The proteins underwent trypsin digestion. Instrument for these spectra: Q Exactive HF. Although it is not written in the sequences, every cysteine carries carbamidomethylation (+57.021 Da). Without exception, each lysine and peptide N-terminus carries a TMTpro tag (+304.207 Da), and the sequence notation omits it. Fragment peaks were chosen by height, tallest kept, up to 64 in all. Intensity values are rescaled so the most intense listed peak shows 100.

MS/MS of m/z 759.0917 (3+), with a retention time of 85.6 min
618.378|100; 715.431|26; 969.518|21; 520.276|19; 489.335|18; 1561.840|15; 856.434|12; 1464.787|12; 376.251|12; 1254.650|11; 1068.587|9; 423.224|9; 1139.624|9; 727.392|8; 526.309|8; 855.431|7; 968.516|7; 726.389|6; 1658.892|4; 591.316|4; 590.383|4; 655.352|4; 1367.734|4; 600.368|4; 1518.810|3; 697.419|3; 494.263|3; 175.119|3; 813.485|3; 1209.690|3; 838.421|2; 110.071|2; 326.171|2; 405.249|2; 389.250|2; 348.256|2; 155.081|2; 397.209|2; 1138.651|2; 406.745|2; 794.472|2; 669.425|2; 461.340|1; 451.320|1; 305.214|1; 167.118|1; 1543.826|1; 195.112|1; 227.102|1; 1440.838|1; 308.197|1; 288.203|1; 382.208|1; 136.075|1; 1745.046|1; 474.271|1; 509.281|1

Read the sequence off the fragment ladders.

The precursor's neutral mass is 2274.253 Da, given m/z 759.0917 and charge 3+.

y ladder (C-terminus first), start = water + proton (19.018):
y1 175.119: +156.101 = R
y2 288.203: +113.084 = L/I
y3 389.250: +101.047 = T
y4 526.309: +137.059 = H
y5 655.352: +129.043 = E
y6 726.389: +71.037 = A
y7 855.431: +129.042 = E
y8 968.516: +113.085 = L/I
Spacing between the final y ion and MH+: 1306.74 = a gap (residues unknown)

Take a proton (1.007) as the start and read the b series from the N-terminus:
b1 376.251: +375.244 = A with the terminal +304.21
b2 489.335: +113.084 = L/I
b3 618.378: +129.043 = E
b4 715.431: +97.053 = P

Between the cleavages of b 715.431 and y 968.516, by the precursor mass: 592.32 = possibly C(+57.02) + K(+304.21)

Partial sequence: ALEP[592.32]LEAEHTLR. Leu and Ile weigh the same, so both are written L.

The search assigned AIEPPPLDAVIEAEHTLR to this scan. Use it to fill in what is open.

- PPLDAV: calculated 592.322, observed 592.32
The whole peptide comes to 2274.254 Da, against 2274.253 measured.

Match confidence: 0.99
Marked peaks: 110.071: imm(H); 167.118: internal PP-CO; 175.119: y1; 195.112: internal PP; 227.102: internal EP; 288.203: y2; 305.214: whole tag; 308.197: internal PPL; 326.171: internal PLD; 348.256: a1; 376.251: b1; 389.250: y3; 397.209: internal PLDA; 405.249: internal PPPL; 423.224: internal PPLD; 461.340: a2; 489.335: b2; 494.263: internal PPLDA; 509.281: y4-NH3; 520.276: internal PPPLD; 526.309: y4; 590.383: a3; 591.316: internal PPPLDA; 600.368: b3-H2O; 618.378: b3; 655.352: y5; 697.419: b4-H2O; 715.431: b4; 726.389: y6; 794.472: b5-H2O; 855.431: y7; 968.516: y8